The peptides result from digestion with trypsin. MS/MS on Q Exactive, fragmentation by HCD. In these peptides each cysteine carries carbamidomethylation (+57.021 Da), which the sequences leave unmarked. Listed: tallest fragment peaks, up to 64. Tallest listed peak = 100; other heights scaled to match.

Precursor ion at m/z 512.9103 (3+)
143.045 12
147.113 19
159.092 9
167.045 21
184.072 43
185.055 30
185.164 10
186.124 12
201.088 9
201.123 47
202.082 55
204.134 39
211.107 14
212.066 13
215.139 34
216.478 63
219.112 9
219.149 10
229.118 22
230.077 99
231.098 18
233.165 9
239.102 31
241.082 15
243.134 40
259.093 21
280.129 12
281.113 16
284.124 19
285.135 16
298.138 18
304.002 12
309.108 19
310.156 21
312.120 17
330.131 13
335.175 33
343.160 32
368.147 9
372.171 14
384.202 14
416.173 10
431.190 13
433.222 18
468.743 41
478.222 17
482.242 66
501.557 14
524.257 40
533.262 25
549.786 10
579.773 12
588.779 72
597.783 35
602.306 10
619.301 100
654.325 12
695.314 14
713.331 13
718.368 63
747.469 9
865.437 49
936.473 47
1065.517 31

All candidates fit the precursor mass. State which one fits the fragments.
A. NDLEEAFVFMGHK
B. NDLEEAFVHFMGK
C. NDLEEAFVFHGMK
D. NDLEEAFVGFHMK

B.

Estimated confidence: 99%
What each peak is: 147.113 is y1 | 204.134 is y2 | 335.175 is y3 | 482.242 is y4 | 619.301 is y5 | 310.156 is y5 2+ | 718.368 is y6 | 865.437 is y7 | 433.222 is y7 2+ | 936.473 is y8 | 468.743 is y8 2+ | 1065.517 is y9 | 533.262 is y9 2+ | 597.783 is y10 2+ | 654.325 is y11 2+ | 230.077 is b2 | 343.160 is b3 | 186.124 is y2-H2O | 524.257 is y9-H2O 2+ | 588.779 is y10-H2O 2+ | 212.066 is b2-H2O | 202.082 is a2 | 201.088 is int EA | 201.123 is int DL-CO | 215.139 is int LE-CO | 219.112 is int AF | 229.118 is int DL | 231.098 is int EE-CO | 241.082 is int EE-H2O | 243.134 is int LE | 259.093 is int EE | 285.135 is int HF | 312.120 is int EEA-H2O | 330.131 is int EEA | 384.202 is int FVH | 416.173 is int HFM